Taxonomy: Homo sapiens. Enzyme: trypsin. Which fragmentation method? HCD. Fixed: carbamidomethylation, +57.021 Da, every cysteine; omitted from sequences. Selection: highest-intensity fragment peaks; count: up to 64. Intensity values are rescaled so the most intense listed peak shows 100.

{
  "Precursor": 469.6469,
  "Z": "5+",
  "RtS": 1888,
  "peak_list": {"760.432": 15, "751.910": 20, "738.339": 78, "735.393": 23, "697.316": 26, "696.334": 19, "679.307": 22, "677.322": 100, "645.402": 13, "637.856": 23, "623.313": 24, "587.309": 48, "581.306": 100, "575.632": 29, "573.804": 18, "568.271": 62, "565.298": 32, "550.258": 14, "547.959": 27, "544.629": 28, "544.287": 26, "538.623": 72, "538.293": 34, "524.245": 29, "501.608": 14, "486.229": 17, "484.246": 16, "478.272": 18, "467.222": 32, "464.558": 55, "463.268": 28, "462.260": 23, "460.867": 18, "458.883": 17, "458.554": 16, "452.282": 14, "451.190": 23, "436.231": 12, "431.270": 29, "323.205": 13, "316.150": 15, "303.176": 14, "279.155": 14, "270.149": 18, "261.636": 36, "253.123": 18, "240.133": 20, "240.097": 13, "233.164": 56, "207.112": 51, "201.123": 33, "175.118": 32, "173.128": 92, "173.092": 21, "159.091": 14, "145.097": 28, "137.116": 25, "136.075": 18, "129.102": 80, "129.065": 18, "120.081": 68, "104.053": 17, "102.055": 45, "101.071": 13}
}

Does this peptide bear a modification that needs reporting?
No reportable modification.

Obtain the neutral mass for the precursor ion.
Multiplying (m/z − 1.00728) by 5 gives a neutral mass of 2343.198 Da.

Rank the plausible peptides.
EKNNVEQDLKEKEDTIKQR
Probability: 99%

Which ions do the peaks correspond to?
b(5)-NH3 (568.27), y(14)(3+) (587.31), a(1) (102.06), y(1) (175.12), y(9)-NH3(2+) (565.30), y(3) (431.27), y(11)(3+) (463.27), y(13)(3+) (544.29), b(6)-NH3 (697.32), y(10)(2+) (637.86), y(12)(2+) (751.91), b(2)-H2O (240.13), b(6)-H2O (696.33), y(9)(2+) (573.80), b(4) (486.23), y(6) (760.43), y(2) (303.18), y(12)(3+) (501.61), immonium Q (101.07), y(5)(2+) (323.21), y(5) (645.40), y(7)-H2O(2+) (436.23)

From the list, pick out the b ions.
b4.

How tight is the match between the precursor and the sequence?
Calculation gives m/z 469.6479, hence an error of -2.1 ppm.

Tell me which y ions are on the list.
y1, y2, y3, y5, y6, y9, y10, y11, y12, y13 and y14.